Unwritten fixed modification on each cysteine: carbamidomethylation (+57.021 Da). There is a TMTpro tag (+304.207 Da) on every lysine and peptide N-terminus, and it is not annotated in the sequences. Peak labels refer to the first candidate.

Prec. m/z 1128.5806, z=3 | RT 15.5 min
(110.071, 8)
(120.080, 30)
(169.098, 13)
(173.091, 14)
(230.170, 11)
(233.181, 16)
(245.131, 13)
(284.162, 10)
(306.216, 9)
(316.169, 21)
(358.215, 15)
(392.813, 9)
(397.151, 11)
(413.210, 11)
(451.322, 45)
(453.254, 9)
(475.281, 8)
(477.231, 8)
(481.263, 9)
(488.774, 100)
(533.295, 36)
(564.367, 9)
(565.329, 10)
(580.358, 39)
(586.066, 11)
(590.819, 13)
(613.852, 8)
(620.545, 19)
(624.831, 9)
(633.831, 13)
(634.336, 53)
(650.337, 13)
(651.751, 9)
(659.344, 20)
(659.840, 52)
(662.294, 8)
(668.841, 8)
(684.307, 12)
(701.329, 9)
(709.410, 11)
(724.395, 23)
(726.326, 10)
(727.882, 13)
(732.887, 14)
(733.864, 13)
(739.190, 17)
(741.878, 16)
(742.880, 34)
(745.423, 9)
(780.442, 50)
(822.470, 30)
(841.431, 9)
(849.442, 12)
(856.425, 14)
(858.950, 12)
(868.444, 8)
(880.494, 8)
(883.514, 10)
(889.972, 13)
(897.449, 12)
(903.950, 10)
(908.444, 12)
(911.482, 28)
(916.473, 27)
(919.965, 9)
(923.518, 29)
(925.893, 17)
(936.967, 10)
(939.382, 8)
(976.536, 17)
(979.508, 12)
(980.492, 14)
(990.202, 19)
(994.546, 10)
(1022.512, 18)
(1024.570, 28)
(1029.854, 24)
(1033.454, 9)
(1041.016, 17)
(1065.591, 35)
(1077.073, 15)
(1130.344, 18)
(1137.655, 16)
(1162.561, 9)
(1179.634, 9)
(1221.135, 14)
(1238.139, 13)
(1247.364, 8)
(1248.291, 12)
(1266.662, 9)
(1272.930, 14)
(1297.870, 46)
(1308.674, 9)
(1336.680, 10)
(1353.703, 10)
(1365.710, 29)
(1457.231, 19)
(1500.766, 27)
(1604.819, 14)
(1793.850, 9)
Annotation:
451.32  y1
580.36  y2
709.41  y3
780.44  y4
911.48  y5
1024.57  y6
1137.66  y7
565.33  b2
822.47  b5
923.52  b6
994.55  b7
1065.59  b8
1179.63  b9
1266.66  b10
1353.70  b11
1500.77  b12
976.54  b7-18
1336.68  b11-17
316.17  int(AML)
358.22  int(MLI)
477.23  int(FLTD)
120.08  imm F
Candidate sequences:
#1 PYGTVTAANSSFLTDGASAMLIMAEEK [firm]
Mods: only the fixed ones | Mass error: -2.5 ppm | Share of listed intensity explained: 28% | Backbone bonds with an ion: 16 of 26 | Protein match: Trifunctional enzyme subunit beta, mitochondrial (HADHB, P55084) | Protein's organism: Homo sapiens | Observed mass: 3382.720 Da

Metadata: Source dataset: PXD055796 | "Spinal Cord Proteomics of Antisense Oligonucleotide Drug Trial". Organism(s): Homo sapiens. Sample details: run type: fraction series; material: spinal cord tissue; extract: high-pH reversed-phase peptide fraction; fraction: 06. Digestion was done with trypsin. Setup: Orbitrap Astral, HCD.